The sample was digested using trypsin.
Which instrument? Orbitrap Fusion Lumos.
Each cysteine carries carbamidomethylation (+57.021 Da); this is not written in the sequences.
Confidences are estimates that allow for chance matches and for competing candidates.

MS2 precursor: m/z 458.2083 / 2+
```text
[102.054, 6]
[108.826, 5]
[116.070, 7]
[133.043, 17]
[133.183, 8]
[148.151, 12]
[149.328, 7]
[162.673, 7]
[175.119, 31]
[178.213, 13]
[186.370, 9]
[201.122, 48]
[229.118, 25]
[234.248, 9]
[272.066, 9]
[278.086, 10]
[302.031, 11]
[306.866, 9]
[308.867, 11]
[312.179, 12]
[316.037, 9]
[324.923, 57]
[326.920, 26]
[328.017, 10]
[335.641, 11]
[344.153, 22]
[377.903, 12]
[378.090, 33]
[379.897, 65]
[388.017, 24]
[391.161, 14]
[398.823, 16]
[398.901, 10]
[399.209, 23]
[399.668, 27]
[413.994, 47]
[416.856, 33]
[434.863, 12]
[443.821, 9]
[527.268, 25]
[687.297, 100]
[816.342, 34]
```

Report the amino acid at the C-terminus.
Arginine (R).

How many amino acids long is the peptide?
A total of 7 residues.

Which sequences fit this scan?
VECQSHR
Probability correct: 99%

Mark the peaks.
687.297 -> y5, 201.122 -> a2, 816.342 -> y6, 175.119 -> y1, 399.668 -> y6-H2O++, 229.118 -> b2, 527.268 -> y4, 399.209 -> y3, 344.153 -> y5++, 133.043 -> C(cam) immonium, 312.179 -> y2, 335.641 -> y5-NH3++, 102.054 -> E immonium

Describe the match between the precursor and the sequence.
Error in ppm: -0.9 (calculated m/z 458.2087).

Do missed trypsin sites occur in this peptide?
The peptide contains none.